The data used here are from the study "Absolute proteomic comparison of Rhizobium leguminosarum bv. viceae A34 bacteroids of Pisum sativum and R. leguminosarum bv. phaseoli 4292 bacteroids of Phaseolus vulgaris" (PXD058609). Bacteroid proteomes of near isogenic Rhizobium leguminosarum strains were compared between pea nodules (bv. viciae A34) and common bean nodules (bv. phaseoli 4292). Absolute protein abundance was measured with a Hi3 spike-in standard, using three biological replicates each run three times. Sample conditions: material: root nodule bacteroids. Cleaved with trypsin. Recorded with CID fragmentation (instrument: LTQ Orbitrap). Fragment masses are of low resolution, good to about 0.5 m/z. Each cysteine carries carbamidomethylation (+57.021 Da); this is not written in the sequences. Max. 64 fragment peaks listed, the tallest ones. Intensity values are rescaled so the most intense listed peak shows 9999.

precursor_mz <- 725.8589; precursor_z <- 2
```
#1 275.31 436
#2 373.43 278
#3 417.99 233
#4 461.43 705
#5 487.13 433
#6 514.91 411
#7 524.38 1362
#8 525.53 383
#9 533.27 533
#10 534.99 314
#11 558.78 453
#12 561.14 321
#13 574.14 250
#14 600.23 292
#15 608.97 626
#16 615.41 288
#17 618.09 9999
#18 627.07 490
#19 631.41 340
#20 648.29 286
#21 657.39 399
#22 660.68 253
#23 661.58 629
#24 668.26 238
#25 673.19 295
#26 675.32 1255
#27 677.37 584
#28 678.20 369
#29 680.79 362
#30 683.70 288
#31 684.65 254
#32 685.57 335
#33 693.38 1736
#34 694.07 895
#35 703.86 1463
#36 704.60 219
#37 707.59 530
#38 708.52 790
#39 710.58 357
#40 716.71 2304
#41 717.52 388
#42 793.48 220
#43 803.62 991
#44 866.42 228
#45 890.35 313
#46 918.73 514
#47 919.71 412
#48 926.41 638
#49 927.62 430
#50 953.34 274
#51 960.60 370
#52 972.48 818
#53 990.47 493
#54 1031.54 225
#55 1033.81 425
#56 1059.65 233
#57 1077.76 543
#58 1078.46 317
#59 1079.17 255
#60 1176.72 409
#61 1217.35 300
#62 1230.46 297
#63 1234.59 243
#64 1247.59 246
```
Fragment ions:
275.31 → y3
461.43 → y5
533.27 → b5
618.09 → y12++
631.41 → b6-NH3
648.29 → b6
675.32 → y7 or y13++
716.71 → parent-H2O++
803.62 → y8
918.73 → y9
972.48 → b9-H2O
990.47 → b9
1033.81 → y10
1059.65 → b10-H2O
1077.76 → b10
1176.72 → b11
1247.59 → b12
Plausible peptides:
1. TDSNDDKTISVAGK (confident, 99%)
Modified residues: none
Monoisotopic mass: 1449.6947 Da
Bond coverage: 8 of 13
Source protein: Translation initiation factor IF-2 (infB, A0A8G2IYW6)
Observed mass: 1449.703 Da